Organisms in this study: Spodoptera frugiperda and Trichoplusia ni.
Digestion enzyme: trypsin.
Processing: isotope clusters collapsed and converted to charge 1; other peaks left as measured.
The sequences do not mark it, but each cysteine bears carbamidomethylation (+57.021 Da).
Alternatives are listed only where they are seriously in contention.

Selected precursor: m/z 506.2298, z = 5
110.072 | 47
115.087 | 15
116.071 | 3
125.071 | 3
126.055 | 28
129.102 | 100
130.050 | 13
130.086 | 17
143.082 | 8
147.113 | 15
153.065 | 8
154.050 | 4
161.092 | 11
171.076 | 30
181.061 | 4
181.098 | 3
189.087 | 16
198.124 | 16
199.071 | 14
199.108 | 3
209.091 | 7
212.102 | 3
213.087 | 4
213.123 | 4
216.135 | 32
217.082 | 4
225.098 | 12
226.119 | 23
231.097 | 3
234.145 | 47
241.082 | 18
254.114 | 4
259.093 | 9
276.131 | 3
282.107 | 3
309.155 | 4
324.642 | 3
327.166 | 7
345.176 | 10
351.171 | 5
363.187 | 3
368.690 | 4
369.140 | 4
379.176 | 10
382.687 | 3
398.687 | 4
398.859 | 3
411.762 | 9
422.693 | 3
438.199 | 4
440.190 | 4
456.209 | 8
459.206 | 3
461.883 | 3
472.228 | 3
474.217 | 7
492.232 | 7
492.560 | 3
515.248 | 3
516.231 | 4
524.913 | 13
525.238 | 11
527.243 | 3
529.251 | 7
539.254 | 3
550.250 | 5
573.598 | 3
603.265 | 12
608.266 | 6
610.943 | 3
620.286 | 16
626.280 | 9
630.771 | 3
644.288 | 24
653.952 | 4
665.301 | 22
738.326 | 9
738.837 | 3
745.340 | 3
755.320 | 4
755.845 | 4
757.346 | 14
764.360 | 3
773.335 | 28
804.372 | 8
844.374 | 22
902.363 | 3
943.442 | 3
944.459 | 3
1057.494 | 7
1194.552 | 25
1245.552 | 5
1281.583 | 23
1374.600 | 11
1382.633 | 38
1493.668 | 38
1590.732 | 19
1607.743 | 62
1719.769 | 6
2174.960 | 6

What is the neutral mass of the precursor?
2526.113 Da, i.e. (m/z − 1.00728) × 5.

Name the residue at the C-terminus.
K (lysine).

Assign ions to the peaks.
* 147.113 = y1
* 234.145 = y2
* 363.187 = y3
* 492.232 = y4
* 620.286 = y5
* 757.346 = y6
* 379.176 = y6^2+
* 844.374 = y7
* 422.693 = y7^2+
* 943.442 = y8
* 472.228 = y8^2+
* 1057.494 = y9
* 529.251 = y9^2+
* 1194.552 = y10
* 398.859 = y10^3+
* 1281.583 = y11
* 1382.633 = y12
* 755.845 = y13^2+
* 1607.743 = y14
* 804.372 = y14^2+
* 217.082 = b2
* 129.102 = y1-18
* 130.086 = y1-17
* 216.135 = y2-18
* 345.176 = y3-18
* 474.217 = y4-18
* 603.265 = y5-17
* 1493.668 = y13-17
* 1590.732 = y14-17
* 1719.769 = y15-17
* 199.071 = b2-18
* 515.248 = b5-18
* 516.231 = b5-17
* 644.288 = b6-18
* 773.335 = b7-18
* 902.363 = b8-18
* 189.087 = a2
* 198.124 = internal-PQ-28
* 225.098 = internal-SH
* 226.119 = internal-PQ
* 231.097 = internal-EE-28
* 241.082 = internal-EE-18
* 259.093 = internal-EE
* 309.155 = internal-PQT-18
* 327.166 = internal-PQT
* 440.190 = internal-TSHN
* 456.209 = internal-EPQT
* 665.301 = internal-PQTSHN
* 110.072 = immonium H

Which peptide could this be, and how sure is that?
ESTSKEEEPQTSHNVSHQEESK
Estimated confidence: 0.99